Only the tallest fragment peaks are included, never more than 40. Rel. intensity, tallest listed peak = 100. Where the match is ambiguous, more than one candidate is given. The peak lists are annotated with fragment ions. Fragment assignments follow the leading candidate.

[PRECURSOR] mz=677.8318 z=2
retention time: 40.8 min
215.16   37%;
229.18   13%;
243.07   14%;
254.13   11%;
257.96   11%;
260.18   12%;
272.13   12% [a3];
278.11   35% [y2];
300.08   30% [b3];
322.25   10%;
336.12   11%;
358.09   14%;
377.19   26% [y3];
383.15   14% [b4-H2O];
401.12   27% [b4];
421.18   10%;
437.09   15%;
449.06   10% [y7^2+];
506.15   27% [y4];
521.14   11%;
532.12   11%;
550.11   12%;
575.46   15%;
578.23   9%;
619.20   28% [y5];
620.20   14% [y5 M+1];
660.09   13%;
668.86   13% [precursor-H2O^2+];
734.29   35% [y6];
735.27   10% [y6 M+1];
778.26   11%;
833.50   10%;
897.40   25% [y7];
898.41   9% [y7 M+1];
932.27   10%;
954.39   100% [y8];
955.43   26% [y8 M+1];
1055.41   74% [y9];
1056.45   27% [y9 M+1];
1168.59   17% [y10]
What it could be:
1. GELTGYDIEVMK - 0.99
Elemental formula: C59H95N13O21S
Calculated monoisotopic mass: 1353.6486 Da
Protein match: L-cystine-binding protein TcyJ (tcyJ, O34406)
Position in protein: 53-64
Organism: Bacillus subtilis
Measured neutral mass: 1353.649 Da

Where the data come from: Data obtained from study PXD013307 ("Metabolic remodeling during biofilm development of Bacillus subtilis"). Sample from Bacillus subtilis subsp. subtilis NCIB 3610 = ATCC 6051 = DSM 10. Sample conditions: strain: NCIB 3610; material: pellicle biofilm cells; time: 32 h. The peptides result from digestion with trypsin. These are HCD spectra. The fragment scans are low resolution (about ±0.5 m/z).